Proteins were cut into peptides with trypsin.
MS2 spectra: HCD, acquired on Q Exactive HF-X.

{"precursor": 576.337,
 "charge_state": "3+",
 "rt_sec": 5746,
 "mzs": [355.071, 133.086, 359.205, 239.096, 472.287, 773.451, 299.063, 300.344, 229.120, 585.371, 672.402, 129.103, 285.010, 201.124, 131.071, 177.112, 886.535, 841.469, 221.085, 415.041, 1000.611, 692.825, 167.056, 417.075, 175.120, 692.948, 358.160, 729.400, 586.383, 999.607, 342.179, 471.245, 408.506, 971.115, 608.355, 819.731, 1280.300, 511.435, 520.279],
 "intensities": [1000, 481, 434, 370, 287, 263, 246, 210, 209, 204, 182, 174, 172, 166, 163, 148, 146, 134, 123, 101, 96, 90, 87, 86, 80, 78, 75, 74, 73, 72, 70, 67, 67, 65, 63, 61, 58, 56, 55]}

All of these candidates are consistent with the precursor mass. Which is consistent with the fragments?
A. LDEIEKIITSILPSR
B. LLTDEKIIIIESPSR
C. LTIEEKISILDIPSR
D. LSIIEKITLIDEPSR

It is A, LDEIEKIITSILPSR. b and y ion matches: 12 for A, 2 for B, 3 for C and 3 for D.

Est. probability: 99%
Peak assignments:
175.12 y1
359.21 y3
472.29 y4
585.37 y5
672.40 y6
773.45 y7
886.54 y8
999.61 y9
229.12 b2
358.16 b3
471.25 b4
841.47 b7
342.18 y3-NH3
201.12 a2